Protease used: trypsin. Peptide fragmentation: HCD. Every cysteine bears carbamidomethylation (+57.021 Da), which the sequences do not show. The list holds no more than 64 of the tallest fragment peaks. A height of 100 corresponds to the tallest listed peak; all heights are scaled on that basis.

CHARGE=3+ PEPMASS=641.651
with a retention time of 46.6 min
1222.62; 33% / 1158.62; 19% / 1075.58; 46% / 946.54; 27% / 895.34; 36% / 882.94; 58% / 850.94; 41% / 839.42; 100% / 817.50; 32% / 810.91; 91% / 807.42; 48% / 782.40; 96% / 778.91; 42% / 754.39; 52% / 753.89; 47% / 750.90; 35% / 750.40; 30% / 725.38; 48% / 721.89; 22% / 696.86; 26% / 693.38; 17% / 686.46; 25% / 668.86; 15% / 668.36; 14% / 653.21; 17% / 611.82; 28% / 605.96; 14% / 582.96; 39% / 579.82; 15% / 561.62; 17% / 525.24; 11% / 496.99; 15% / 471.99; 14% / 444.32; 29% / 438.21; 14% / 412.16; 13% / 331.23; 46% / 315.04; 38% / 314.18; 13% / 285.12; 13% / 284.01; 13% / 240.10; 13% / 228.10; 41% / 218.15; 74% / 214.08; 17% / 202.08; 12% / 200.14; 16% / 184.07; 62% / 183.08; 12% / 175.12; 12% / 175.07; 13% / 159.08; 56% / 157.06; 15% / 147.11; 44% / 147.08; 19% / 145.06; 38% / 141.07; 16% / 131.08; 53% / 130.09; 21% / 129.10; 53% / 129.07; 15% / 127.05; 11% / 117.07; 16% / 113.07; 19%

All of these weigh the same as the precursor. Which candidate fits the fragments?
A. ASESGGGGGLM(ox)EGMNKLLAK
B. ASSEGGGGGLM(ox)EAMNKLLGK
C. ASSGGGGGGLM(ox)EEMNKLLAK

The answer is C. Matching the b and y ions to the spectrum gives 8 for A, 4 for B and 19 for C.

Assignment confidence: 99%
Peak identities: {"147.11": "y1", "218.15": "y2", "331.23": "y3", "444.32": "y4", "686.46": "y6", "817.50": "y7", "946.54": "y8", "1075.58": "y9", "1222.62": "y10", "611.82": "y10(2+)", "668.36": "y11(2+)", "696.86": "y12(2+)", "725.38": "y13(2+)", "753.89": "y14(2+)", "782.40": "y15(2+)", "810.91": "y16(2+)", "839.42": "y17(2+)", "882.94": "y18(2+)", "159.08": "b2", "129.10": "y1-H2O", "130.09": "y1-NH3", "200.14": "y2-H2O", "1158.62": "y10-CH4SO", "579.82": "y10-CH4SO(2+)", "693.38": "y13-CH4SO(2+)", "721.89": "y14-CH4SO(2+)", "750.40": "y15-CH4SO(2+)", "778.91": "y16-CH4SO(2+)", "807.42": "y17-CH4SO(2+)", "850.94": "y18-CH4SO(2+)", "141.07": "b2-H2O", "228.10": "b3-H2O", "285.12": "b4-H2O", "131.08": "a2", "117.07": "internal-SG-CO", "127.05": "internal-SG-H2O", "145.06": "internal-SG", "147.08": "internal-SS-CO", "157.06": "internal-SS-H2O", "175.07": "internal-SS", "184.07": "internal-SGG-H2O", "202.08": "internal-SGG", "668.86": "y11(2+)+i", "750.90": "y15-CH4SO(2+)+i", "754.39": "y14(2+)+i"}